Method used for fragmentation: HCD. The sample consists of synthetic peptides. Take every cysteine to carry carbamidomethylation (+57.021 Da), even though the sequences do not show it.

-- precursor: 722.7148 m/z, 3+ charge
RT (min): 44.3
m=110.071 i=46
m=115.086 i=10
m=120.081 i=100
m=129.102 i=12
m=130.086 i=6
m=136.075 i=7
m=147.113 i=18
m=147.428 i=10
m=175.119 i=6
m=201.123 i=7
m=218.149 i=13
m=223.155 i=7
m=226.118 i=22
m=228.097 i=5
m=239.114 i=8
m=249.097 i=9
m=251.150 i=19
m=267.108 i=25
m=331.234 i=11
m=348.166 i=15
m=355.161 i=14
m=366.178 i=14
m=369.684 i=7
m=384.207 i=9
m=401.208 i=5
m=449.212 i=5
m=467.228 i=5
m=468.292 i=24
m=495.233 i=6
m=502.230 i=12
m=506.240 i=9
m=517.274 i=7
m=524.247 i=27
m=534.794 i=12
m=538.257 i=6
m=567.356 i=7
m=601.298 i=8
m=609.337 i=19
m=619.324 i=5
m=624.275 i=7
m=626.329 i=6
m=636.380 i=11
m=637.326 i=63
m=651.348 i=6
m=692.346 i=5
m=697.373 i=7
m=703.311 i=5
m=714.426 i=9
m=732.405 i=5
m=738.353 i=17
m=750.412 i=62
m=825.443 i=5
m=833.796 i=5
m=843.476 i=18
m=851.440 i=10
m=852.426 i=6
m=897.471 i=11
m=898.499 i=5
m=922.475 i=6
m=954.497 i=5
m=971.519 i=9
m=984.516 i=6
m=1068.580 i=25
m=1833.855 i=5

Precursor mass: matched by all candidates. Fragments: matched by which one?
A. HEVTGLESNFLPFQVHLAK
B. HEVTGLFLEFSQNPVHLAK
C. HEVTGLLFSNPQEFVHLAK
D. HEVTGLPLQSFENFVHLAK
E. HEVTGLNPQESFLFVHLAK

Pick C, HEVTGLLFSNPQEFVHLAK.

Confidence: very strong, 99%
Assigned peaks: 110.071 -> imm. H; 120.081 -> imm. F; 129.102 -> y1-H2O; 130.086 -> y1-NH3; 147.113 -> y1; 201.123 -> y2-NH3; 218.149 -> y2; 223.155 -> HL-CO internal; 226.118 -> PQ internal; 239.114 -> a2; 249.097 -> b2-H2O; 251.150 -> HL internal; 267.108 -> b2; 331.234 -> y3; 348.166 -> b3-H2O; 355.161 -> PQE internal; 366.178 -> b3; 449.212 -> b4-H2O; 467.228 -> b4; 468.292 -> y4; 502.230 -> PQEF internal; 506.240 -> b5-H2O; 524.247 -> b5; 534.794 -> y9++; 567.356 -> y5; 601.298 -> PQEFV internal; 609.337 -> a6; 619.324 -> b6-H2O; 626.329 -> y11-H2O++; 637.326 -> b6; 714.426 -> y6; 732.405 -> b7-H2O; 738.353 -> PQEFVH internal; 750.412 -> b7; 843.476 -> y7; 897.471 -> b8; 954.497 -> y8-NH3; 971.519 -> y8; 984.516 -> b9; 1068.580 -> y9